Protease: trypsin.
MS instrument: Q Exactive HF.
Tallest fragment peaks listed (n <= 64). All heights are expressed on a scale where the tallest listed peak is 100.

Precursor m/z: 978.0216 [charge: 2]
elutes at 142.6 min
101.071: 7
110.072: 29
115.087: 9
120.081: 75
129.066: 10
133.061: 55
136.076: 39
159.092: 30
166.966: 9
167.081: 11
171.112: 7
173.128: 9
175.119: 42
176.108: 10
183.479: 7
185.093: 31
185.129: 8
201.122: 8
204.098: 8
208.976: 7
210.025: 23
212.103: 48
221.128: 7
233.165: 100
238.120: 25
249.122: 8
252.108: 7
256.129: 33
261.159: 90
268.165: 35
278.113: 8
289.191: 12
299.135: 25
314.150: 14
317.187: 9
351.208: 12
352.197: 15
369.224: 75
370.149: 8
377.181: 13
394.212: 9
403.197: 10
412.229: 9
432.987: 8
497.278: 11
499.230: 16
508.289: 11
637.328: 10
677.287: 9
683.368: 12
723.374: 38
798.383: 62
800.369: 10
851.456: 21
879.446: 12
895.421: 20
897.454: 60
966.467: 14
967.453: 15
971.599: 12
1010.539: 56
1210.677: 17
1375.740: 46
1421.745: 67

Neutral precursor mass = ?
1954.029 Da, obtained as 2 × (m/z − 1.00728).

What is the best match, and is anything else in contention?
FLATTPNSLLVS(fo)WQPPR
Reliability: 90%

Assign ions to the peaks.
101.07 imm. Q
120.08 imm. F
159.09 imm. W
173.13 int. SL-CO
175.12 y_1
185.13 int. LA
201.12 int. SL
212.10 int. PN
233.17 a_2
261.16 b_2
299.14 int. PNS
352.20 y_3-NH3
369.22 y_3
497.28 y_4
683.37 y_5
798.38 y_6
879.45 y_7-H2O
897.45 y_7
1010.54 y_8
1210.68 y_10
1421.75 y_12

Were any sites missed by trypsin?
None were missed.

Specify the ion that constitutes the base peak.
m/z 233.165 corresponds to a_2, i.e. the first 2 residues (FL), charge 1+, minus CO.

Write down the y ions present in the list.
y1, y3, y4, y5, y6, y7, y8, y10 and y12.